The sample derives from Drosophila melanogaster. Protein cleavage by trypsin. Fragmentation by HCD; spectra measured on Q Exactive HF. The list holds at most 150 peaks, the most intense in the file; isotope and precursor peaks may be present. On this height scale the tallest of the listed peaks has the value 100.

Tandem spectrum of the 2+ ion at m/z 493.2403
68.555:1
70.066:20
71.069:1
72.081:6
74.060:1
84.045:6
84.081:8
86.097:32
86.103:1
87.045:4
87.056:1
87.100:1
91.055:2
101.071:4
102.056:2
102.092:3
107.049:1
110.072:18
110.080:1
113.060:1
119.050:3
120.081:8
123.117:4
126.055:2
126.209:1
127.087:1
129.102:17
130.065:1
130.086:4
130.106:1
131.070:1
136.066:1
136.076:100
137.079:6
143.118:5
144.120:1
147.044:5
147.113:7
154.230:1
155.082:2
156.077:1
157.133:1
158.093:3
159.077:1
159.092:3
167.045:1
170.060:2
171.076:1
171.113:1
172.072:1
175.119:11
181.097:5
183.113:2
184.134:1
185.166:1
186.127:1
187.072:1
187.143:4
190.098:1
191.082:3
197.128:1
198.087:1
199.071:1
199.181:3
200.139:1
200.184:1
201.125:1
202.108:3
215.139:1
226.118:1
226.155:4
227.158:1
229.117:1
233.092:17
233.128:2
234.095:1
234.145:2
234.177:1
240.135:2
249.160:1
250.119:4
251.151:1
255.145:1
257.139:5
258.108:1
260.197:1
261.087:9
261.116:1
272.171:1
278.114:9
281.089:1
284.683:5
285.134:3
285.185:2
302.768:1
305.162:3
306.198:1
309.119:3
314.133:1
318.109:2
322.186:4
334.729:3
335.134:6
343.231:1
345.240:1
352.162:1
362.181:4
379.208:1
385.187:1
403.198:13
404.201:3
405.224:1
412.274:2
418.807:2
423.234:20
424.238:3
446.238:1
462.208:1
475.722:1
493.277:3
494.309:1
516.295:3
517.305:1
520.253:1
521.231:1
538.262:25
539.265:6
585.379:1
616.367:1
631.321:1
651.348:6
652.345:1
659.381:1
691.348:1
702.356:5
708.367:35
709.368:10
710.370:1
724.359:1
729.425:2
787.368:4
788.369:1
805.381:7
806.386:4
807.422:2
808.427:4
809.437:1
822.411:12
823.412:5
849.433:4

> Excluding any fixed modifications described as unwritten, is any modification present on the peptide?
None.

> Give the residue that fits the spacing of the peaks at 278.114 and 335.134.
The match is glycine (G): gap 57.020, residue mass 57.021.

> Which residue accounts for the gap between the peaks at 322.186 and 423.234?
The difference is 101.048, which corresponds to threonine (T), residue mass 101.048.

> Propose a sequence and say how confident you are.
YNGLDTFR (secure)

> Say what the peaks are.
136.076 [imm Y], 708.367 [y6], 86.097 [imm L/I], 538.262 [y4], 423.234 [y3], 403.198 [y7-NH3²⁺], 822.411 [y7], 175.119 [y1], 709.368 [y6 13C], 278.114 [b2], 261.087 [b2-NH3], 120.081 [imm F], 805.381 [y7-NH3], 335.134 [b3], 651.348 [y5], 137.079 [imm Y 13C], 539.265 [y4 13C], 143.118 [int(GL-CO)], 823.412 [y7 13C], 322.186 [y2], 250.119 [a2], 806.386 [y7-NH3 13C], 424.238 [y3 13C], 305.162 [y2-NH3], 158.093 [y1-NH3], 318.109 [b3-NH3], 520.253 [y4-H2O], 710.370 [y6 13C2], 521.231 [y4-NH3], 172.072 [int(NG)], 201.125 [int(LD-CO)], 405.224 [y3-H2O], 87.056 [imm N], 229.117 [int(LD)], 74.060 [imm T], 691.348 [y6-NH3], 144.120 [int(GL-CO) 13C], 171.113 [int(GL)]

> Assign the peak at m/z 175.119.
m/z 175.119 corresponds to y1, i.e. the last residue (R), charge 1+.